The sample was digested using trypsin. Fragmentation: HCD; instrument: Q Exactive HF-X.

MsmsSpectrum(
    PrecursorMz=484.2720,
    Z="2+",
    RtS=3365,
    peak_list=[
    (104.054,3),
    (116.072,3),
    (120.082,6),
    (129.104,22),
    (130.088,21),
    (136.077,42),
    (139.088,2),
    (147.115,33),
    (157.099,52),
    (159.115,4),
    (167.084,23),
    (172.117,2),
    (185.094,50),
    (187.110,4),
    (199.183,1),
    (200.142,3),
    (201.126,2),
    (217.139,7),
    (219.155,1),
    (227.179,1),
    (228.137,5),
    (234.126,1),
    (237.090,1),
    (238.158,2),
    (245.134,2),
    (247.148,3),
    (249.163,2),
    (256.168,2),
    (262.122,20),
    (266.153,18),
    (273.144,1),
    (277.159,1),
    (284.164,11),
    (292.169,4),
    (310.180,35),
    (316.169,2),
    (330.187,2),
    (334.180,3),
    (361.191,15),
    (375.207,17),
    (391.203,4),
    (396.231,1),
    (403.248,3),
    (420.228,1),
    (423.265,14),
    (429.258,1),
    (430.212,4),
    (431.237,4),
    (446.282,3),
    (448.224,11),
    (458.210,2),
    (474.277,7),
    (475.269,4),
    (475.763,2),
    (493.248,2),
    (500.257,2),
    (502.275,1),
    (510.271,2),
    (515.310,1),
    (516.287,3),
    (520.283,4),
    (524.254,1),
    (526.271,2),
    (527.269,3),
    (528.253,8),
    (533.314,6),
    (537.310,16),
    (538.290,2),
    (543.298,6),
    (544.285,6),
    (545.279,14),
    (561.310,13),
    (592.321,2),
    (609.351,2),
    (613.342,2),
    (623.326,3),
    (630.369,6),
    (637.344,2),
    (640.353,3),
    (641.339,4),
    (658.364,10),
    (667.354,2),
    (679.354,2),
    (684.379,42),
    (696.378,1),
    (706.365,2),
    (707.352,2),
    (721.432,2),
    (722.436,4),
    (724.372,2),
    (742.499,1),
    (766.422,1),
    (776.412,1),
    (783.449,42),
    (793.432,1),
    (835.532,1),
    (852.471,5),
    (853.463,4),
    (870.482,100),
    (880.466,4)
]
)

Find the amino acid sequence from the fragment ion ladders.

The precursor appears at m/z 484.2720 with charge 2+; its neutral mass is 966.529 Da.

With water plus a proton (19.018) as the starting point, the y ladder from the C-terminus reads:
y1 147.115: +128.097 = K
y2 310.180: +163.065 = Y
y3 423.265: +113.085 = L/I
y4 537.310: +114.045 = N
y5 684.379: +147.069 = F
y6 783.449: +99.070 = V
y7 870.482: +87.033 = S
From the end of the y ladder to the whole peptide (MH+): 97.05 = P

b series (read from the N-terminus; start 1.007, a proton):
b2 185.094: +184.087 = possibly P + S
b3 284.164: +99.070 = V
b4 431.237: +147.073 = F
b5 545.279: +114.042 = N
b6 658.364: +113.085 = L/I
How far from the last b ion to MH+ minus water? 291.16 = possibly K + Y

The peptide PSVFNLYK is the match, with a theoretical mass of 966.517 Da. The masses do not tell L from I, so that choice is not read from the ladders.

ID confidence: 0.99
Peak assignments:
120.082 → imm(F)
129.104 → y1-H2O
130.088 → y1-NH3
136.077 → imm(Y)
147.115 → y1
157.099 → a2
159.115 → internal SV-CO
167.084 → b2-H2O
185.094 → b2
187.110 → internal SV
200.142 → internal NL-CO
228.137 → internal NL
234.126 → internal FN-CO
247.148 → internal VF
249.163 → internal LY-CO
256.168 → a3
262.122 → internal FN
266.153 → b3-H2O
277.159 → internal LY
284.164 → b3
292.169 → y2-H2O
310.180 → y2
334.180 → y5-NH3²⁺
361.191 → internal VFN
375.207 → internal FNL
391.203 → internal NLY
423.265 → y3
431.237 → b4
448.224 → internal SVFN
474.277 → internal VFNL
475.269 → prec-H2O²⁺
475.763 → prec-NH3²⁺
520.283 → y4-NH3
527.269 → b5-H2O
528.253 → b5-NH3
537.310 → y4
545.279 → b5
630.369 → a6
640.353 → b6-H2O
641.339 → b6-NH3
658.364 → b6
667.354 → y5-NH3
684.379 → y5
766.422 → y6-NH3
783.449 → y6
852.471 → y7-H2O
853.463 → y7-NH3
870.482 → y7